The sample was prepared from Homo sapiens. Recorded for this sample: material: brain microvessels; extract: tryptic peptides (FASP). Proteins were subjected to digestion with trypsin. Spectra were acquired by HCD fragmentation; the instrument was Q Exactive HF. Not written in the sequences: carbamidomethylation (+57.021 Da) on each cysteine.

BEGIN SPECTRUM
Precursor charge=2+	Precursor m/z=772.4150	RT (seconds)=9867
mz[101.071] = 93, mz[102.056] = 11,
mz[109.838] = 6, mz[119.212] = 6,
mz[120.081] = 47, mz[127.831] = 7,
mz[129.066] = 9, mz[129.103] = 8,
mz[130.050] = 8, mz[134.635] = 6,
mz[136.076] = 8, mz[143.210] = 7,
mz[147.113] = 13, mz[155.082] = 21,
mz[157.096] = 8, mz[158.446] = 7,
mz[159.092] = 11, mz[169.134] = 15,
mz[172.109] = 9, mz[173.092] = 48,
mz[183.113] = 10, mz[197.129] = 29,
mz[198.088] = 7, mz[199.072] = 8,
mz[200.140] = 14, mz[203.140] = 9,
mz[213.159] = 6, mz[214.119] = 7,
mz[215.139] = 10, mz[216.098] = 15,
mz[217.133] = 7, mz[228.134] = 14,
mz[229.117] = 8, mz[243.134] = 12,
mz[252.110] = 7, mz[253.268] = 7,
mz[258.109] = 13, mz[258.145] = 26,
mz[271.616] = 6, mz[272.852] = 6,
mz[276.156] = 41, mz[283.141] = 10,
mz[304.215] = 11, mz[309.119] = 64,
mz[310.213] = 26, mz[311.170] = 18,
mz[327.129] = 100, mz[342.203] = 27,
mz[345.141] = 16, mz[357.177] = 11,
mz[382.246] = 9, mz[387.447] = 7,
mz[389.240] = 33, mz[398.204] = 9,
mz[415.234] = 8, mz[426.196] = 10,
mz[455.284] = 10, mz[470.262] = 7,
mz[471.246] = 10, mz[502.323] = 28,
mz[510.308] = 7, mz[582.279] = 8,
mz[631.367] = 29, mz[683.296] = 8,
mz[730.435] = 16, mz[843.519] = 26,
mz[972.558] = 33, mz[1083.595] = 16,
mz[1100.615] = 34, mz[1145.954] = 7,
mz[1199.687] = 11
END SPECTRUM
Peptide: ESQVQELVELIEK
Posterior probability: 0.99
Modified residues: none; Chemical formula: C67H114N16O25; Theoretical neutral mass: 1542.8141 Da; Precursor mass error: +0.9 ppm; Cleavages seen: 10 of 12; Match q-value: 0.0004; Source protein: GTPase IMAP family member 7 (GIMAP7, Q8NHV1); Position in protein: 179-191; Protein's organism: Homo sapiens
Fragment ions: immonium Q at 101.071 | a1 at 102.056 | y1-H2O at 129.103 | y1 at 147.113 | b2-H2O at 199.072 | y2-H2O at 258.145 | y2 at 276.156 | b3-H2O at 327.129 | int(ELV) at 342.203 | b3 at 345.141 | int(VQE) at 357.177 | y3 at 389.240 | b4-H2O at 426.196 | int(LVEL) at 455.284 | int(VQEL) at 470.262 | int(ELVE) at 471.246 | y4 at 502.323 | y5 at 631.367 | b6-H2O at 683.296 | y6 at 730.435 | y7 at 843.519 | y8 at 972.558 | y9-NH3 at 1083.595 | y9 at 1100.615 | y10 at 1199.687